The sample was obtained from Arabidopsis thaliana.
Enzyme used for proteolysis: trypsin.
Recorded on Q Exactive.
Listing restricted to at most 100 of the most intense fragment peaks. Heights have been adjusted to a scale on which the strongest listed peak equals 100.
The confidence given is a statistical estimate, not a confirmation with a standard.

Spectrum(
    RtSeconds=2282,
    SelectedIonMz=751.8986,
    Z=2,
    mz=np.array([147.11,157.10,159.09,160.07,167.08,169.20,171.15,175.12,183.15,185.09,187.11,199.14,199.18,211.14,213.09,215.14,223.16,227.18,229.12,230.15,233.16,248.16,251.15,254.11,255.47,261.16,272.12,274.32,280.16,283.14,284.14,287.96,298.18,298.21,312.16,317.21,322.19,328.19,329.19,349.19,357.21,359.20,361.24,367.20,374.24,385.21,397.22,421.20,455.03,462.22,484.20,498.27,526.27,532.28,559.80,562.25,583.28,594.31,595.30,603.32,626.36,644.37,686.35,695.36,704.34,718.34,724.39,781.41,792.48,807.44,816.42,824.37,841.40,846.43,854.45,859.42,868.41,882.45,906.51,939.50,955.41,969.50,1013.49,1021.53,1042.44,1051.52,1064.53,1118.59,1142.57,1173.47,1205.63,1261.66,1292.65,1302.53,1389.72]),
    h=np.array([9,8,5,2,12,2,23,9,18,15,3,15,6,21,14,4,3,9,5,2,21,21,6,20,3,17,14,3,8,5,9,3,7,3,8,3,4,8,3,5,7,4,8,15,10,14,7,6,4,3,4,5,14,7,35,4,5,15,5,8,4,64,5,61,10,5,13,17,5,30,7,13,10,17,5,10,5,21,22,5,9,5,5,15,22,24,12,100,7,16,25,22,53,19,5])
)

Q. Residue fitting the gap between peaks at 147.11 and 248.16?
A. The gap amounts to 101.05; the matching residue is threonine (T) at residue mass 101.05.

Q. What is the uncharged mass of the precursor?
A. 1501.783 Da, the result of (m/z minus 1.00728) times 2.

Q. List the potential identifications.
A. LPSSPDVYPWLTK [0.99]

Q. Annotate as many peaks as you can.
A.
y9+: 1118.59
y5+: 644.37
y12++: 695.36
y11+: 1292.65
y9++: 559.80
y6+: 807.44
y10+: 1205.63
y7+: 906.51
b2+: 211.14
y2+: 248.16
internal-PSS-H2O: 254.11
a2+: 183.15
y8+: 1021.53
internal-PS: 185.09
b4-H2O+: 367.20
y10-H2O++: 594.31
b4+: 385.21
internal-PSS: 272.12
internal-PD: 213.09
internal-PS-H2O: 167.08
b8+: 859.42
internal-PW: 284.14
y1+: 147.11
y3+: 361.24
internal-PDV: 312.16
b3-H2O+: 280.16
internal-PS-CO: 157.10
y10++: 603.32
a4+: 357.21
b3+: 298.18
internal-PWL: 397.22
b10+: 1142.57
internal-PSSPDV: 583.28
internal-PWLT: 498.27
y12+: 1389.72
immonium W: 159.09
y12-H2O++: 686.35
y5-H2O+: 626.36
internal-LT: 215.14
y2-H2O+: 230.15

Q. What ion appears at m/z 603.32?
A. That's y10++ at m/z 603.32, in other words the last 10 residues (SPDVYPWLTK), charge 2+.